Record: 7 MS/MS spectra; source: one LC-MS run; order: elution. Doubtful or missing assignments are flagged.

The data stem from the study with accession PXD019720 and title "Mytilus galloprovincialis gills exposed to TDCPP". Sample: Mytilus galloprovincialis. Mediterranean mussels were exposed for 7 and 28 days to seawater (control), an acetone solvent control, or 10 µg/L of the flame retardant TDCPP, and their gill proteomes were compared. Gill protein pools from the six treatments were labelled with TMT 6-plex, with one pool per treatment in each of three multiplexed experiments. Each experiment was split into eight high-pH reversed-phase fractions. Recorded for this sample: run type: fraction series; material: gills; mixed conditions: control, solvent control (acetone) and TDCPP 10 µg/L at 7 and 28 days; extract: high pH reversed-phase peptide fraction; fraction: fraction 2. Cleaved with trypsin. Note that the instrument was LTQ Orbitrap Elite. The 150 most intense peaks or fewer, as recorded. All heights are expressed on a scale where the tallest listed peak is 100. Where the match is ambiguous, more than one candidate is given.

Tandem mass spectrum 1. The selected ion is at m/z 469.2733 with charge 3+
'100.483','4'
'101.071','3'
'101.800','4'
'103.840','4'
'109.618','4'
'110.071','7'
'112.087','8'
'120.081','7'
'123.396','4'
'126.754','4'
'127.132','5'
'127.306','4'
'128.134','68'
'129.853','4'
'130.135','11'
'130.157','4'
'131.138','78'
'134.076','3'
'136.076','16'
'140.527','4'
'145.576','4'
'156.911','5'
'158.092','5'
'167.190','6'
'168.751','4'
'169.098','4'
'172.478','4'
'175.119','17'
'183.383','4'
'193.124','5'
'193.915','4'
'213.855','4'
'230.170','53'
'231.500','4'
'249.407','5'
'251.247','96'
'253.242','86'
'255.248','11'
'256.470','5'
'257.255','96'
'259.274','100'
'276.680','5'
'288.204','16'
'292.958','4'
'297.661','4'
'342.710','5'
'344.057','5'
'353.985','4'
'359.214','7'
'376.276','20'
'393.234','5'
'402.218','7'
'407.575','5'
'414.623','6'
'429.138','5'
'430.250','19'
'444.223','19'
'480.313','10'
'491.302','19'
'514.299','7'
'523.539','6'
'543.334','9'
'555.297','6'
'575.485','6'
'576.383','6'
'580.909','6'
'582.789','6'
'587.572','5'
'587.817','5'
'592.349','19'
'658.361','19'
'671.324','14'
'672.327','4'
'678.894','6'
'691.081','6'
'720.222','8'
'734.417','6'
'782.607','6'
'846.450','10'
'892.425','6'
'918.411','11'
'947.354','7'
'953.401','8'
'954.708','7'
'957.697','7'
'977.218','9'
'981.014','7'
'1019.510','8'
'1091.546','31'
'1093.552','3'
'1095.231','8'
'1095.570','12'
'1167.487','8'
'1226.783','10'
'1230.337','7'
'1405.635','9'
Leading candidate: (tmt)-EAIDRTDK(tmt)
Posterior probability: 0.90
Runners-up: none found
Mods: a TMT 6/10/11-plex tag on the N-terminus and a TMT 6/10/11-plex tag on K8; Chemical formula: C54[13C]8H106N14[15N]2O20; Precursor error: +0.2 ppm; From protein: Uncharacterized protein (MGAL_10B001404, A0A8B6CWY0); Protein positions: 140-147; Precursor neutral mass: 1404.798 Da; Residues whose order the peaks leave open: none
Peak identities: 112.087 Imm-R-NH3, 127.132 reporter ion, 128.134 reporter ion, 130.135 reporter ion, 131.138 reporter ion, 230.170 cleaved tag, 359.214 b1, 376.276 y1, 430.250 b2, 491.302 y2, 543.334 b3, 592.349 y3, 658.361 b4, 846.450 y5-NH3

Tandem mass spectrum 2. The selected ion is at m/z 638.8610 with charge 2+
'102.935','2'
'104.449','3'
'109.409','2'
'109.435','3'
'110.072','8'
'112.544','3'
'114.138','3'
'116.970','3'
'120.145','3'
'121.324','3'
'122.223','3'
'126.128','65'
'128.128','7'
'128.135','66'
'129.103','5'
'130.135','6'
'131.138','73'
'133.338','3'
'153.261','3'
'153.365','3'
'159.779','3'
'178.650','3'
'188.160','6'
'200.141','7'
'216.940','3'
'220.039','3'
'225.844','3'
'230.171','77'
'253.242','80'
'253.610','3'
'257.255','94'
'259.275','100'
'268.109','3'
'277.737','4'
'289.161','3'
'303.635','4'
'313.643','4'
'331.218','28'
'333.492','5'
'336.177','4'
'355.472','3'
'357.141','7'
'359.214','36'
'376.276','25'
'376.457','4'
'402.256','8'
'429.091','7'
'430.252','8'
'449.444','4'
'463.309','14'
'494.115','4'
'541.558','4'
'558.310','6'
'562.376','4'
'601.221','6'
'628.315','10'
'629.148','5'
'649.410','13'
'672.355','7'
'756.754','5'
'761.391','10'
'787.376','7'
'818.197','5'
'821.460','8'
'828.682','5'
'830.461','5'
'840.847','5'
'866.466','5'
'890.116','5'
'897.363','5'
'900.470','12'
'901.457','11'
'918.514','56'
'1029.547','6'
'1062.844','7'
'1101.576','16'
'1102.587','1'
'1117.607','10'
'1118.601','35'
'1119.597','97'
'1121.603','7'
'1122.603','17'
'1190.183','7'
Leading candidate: (tmt)-EPGDSVSK(tmt)
Posterior probability: 0.85
Runners-up: none found
Mods: a TMT 6/10/11-plex tag on the N-terminus and a TMT 6/10/11-plex tag on K8; Chemical formula: C49[13C]8H95N11[15N]2O19; Precursor error: -0.1 ppm; From protein: Coatomer subunit gamma (MGAL_10B001934, A0A8B6BSR2); Protein positions: 593-600; Precursor neutral mass: 1275.707 Da; Residues whose order the peaks leave open: G3-D4
Peak identities: 126.128 reporter ion, 128.128 reporter ion, 128.135 reporter ion, 130.135 reporter ion, 131.138 reporter ion, 230.171 cleaved tag, 331.218 a1, 357.141 internal PGDS, 359.214 b1, 376.276 y1, 463.309 y2, 562.376 y3, 628.315 b4, 649.410 y4, 821.460 y6, 901.457 b7, 918.514 y7

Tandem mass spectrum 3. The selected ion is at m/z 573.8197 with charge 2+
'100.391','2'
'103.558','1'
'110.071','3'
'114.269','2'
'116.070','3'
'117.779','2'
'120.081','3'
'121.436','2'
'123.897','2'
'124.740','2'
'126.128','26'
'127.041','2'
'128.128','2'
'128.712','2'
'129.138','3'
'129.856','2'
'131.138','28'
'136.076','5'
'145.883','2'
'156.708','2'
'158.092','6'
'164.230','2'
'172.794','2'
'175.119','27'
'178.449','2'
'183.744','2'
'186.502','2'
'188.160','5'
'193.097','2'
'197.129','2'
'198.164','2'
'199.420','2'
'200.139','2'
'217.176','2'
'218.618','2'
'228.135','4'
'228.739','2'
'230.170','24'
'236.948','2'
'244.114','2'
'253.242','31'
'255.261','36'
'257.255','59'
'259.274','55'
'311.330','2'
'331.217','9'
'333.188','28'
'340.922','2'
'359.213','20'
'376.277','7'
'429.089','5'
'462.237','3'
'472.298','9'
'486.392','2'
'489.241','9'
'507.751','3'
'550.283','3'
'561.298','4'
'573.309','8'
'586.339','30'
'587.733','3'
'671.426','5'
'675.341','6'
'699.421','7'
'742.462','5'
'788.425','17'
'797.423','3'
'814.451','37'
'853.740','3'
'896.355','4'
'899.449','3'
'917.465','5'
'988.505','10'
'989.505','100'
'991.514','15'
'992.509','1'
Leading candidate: (tmt)-ELNIDASR
Posterior probability: 0.85
Runners-up: none found
Mods: a TMT 6/10/11-plex tag on the N-terminus; Chemical formula: C45[13C]4H84N13[15N]O17; Precursor error: +0.4 ppm; From protein: Uncharacterized protein (MGAL_10B025309, A0A8B6GM70); Protein positions: 35-42; Precursor neutral mass: 1145.625 Da; Residues whose order the peaks leave open: A6-S7
Peak identities: 126.128 reporter ion, 128.128 reporter ion, 129.138 reporter ion, 131.138 reporter ion, 158.092 y1-NH3, 175.119 y1, 230.170 cleaved tag, 331.217 a1, 333.188 y3, 359.213 b1, 472.298 b2, 561.298 y5, 586.339 b3, 671.426 a4, 675.341 y6, 699.421 b4, 788.425 y7, 797.423 b5-NH3, 814.451 b5

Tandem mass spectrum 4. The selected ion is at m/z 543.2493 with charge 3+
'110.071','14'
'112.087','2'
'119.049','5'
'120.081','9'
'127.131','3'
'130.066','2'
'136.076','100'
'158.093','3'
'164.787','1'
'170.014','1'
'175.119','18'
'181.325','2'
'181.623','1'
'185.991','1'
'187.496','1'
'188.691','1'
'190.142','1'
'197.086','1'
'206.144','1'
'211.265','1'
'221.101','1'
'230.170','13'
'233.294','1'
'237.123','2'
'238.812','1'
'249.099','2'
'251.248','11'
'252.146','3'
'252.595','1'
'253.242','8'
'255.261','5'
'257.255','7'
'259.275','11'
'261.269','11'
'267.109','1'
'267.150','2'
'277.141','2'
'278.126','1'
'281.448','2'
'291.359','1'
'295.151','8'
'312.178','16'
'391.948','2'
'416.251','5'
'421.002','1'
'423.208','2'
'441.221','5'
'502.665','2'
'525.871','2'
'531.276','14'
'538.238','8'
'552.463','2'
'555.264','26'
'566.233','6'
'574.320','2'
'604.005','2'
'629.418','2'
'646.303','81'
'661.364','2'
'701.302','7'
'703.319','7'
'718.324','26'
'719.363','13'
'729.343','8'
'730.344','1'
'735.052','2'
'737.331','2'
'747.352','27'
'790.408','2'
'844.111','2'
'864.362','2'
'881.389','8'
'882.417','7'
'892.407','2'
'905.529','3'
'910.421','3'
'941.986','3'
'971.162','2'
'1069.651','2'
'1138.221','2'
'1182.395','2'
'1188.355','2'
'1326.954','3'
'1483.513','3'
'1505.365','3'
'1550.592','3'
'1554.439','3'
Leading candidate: (tmt)-WDDTYYNEHR
Posterior probability: 0.99
Runners-up: none found
Mods: a TMT 6/10/11-plex tag on the N-terminus; Chemical formula: C70[13C]4H99N18[15N]O23; Precursor error: -0.3 ppm; From protein: Cilia- and flagella-associated protein 97 (MGAL_10B037556, A0A8B6G465); Protein positions: 20-29; Precursor neutral mass: 1626.726 Da; Residues whose order the peaks leave open: none
Peak identities: 110.071 Imm-H, 112.087 Imm-R-NH3, 127.131 reporter ion, 136.076 Imm-Y, 158.093 y1-NH3, 175.119 y1, 230.170 cleaved tag, 249.099 internal EH-H2O, 267.109 internal EH, 295.151 y2-NH3, 312.178 y2, 416.251 b1, 423.208 y3-H2O, 441.221 y3, 531.276 b2, 538.238 y4-NH3, 555.264 y4, 646.303 b3, 701.302 y5-NH3, 718.324 y5, 729.343 b4-H2O, 730.344 b4-H2O iso1, 747.352 b4, 864.362 y6-NH3, 881.389 y6, 882.417 a5, 892.407 b5-H2O, 910.421 b5

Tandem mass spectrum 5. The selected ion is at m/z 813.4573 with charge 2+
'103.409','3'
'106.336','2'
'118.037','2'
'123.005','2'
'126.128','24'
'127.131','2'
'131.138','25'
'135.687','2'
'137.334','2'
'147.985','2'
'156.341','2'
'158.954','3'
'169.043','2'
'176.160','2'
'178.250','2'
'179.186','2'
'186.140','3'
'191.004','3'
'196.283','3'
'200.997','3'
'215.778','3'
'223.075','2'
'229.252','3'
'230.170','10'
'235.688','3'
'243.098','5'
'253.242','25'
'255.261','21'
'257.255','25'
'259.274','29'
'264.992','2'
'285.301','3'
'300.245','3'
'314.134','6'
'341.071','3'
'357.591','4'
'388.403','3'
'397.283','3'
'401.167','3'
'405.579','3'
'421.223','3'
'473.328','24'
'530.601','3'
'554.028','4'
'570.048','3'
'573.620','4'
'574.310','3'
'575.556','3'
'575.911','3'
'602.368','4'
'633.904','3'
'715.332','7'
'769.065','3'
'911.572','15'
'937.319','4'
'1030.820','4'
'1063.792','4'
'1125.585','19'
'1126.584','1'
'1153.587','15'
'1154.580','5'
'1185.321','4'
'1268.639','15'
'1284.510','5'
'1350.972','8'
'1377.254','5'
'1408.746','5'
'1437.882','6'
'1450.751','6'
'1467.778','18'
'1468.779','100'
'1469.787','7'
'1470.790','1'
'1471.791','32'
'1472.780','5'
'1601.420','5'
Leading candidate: (ac)-AEASSARPLVEPK(tmt)
Posterior probability: 0.90
Runners-up: none found
Mods: acetylation on the N-terminus and a TMT 6/10/11-plex tag on K13; Chemical formula: C68[13C]4H121N18[15N]O23; Precursor error: +0.8 ppm; From protein: Pyridoxal-dependent decarboxylase domain-containing protein 1 (MGAL_10B068732, A0A8B6GC89); Protein positions: 2-14; Precursor neutral mass: 1624.900 Da; Residues whose order the peaks leave open: A1-E2, S5-R7, P8-V10, P12-K13
Peak identities: 126.128 reporter ion, 127.131 reporter ion, 131.138 reporter ion, 230.170 cleaved tag, 243.098 b2, 314.134 b3, 401.167 b4, 473.328 y2, 602.368 y3, 715.332 b7, 911.572 y6, 1125.585 a11, 1126.584 a11 iso1, 1153.587 b11

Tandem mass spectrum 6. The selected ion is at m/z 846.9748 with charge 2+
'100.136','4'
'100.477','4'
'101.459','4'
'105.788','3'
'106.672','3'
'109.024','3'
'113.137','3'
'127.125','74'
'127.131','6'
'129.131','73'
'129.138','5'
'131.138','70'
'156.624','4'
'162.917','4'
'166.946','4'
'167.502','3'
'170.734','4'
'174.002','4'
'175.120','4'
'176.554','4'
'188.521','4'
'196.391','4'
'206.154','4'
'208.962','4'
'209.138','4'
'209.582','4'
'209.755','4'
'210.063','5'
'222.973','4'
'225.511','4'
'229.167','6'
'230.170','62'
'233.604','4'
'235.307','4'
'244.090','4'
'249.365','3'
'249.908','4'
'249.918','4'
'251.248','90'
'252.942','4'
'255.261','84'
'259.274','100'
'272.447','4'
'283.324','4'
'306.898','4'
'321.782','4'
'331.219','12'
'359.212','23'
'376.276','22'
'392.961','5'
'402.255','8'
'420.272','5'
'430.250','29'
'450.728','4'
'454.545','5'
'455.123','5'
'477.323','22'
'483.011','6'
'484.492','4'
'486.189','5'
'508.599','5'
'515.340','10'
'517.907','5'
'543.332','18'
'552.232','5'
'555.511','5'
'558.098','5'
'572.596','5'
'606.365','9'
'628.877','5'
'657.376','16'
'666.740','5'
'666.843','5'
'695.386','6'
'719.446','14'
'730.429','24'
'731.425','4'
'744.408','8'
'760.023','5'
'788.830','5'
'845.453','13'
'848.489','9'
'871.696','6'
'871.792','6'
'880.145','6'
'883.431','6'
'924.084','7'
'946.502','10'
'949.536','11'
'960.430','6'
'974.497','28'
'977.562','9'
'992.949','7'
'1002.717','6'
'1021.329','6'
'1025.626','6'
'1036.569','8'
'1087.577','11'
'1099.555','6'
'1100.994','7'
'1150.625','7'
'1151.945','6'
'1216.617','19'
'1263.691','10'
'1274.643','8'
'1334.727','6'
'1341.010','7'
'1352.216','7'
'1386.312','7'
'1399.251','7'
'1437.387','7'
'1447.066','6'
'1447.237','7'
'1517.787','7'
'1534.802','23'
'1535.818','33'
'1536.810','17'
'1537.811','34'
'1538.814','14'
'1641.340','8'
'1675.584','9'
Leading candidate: (tmt)-EALNSTELETK(tmt)
Posterior probability: 0.99
Runners-up: none found
Mods: a TMT 6/10/11-plex tag on the N-terminus and a TMT 6/10/11-plex tag on K11; Chemical formula: C67[13C]8H127N15[15N]2O26; Precursor error: +0.2 ppm; From protein: Coiled-coil domain-containing protein 170 (MGAL_10B083858, A0A8B6BSQ3); Protein positions: 320-330; Precursor neutral mass: 1691.935 Da; Residues whose order the peaks leave open: T6-E7
Peak identities: 127.125 reporter ion, 127.131 reporter ion, 129.131 reporter ion, 129.138 reporter ion, 131.138 reporter ion, 230.170 cleaved tag, 331.219 a1, 359.212 b1, 376.276 y1, 402.255 a2, 430.250 b2, 477.323 y2, 515.340 a3, 543.332 b3, 606.365 y3, 657.376 b4, 719.446 y4, 744.408 b5, 946.502 a7, 949.536 y6, 974.497 b7, 1036.569 y7, 1087.577 b8, 1150.625 y8, 1216.617 b9, 1263.691 y9, 1334.727 y10

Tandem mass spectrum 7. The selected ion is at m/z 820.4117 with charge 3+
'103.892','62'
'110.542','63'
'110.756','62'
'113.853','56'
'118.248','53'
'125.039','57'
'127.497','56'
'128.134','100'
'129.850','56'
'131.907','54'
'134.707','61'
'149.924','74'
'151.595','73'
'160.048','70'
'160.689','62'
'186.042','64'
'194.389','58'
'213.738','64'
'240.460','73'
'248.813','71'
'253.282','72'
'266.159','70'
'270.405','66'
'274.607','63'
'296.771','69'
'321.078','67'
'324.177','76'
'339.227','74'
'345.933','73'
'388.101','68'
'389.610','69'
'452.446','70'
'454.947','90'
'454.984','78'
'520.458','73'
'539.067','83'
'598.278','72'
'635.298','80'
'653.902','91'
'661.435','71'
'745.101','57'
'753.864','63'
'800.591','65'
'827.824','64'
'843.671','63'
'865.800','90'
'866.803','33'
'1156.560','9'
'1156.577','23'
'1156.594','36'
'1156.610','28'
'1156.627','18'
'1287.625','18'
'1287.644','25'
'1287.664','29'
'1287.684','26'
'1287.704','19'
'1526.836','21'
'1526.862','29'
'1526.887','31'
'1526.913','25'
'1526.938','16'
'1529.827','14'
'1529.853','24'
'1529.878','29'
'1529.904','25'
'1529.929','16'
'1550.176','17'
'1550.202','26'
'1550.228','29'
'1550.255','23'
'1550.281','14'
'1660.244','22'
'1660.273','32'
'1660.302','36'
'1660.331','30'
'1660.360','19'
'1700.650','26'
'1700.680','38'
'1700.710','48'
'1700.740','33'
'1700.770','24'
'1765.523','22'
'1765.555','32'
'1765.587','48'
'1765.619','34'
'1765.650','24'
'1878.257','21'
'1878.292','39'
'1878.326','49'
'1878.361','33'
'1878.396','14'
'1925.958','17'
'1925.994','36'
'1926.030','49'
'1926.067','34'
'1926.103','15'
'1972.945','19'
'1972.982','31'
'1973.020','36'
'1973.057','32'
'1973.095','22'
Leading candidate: no confident match
Precursor neutral mass: 2458.213 Da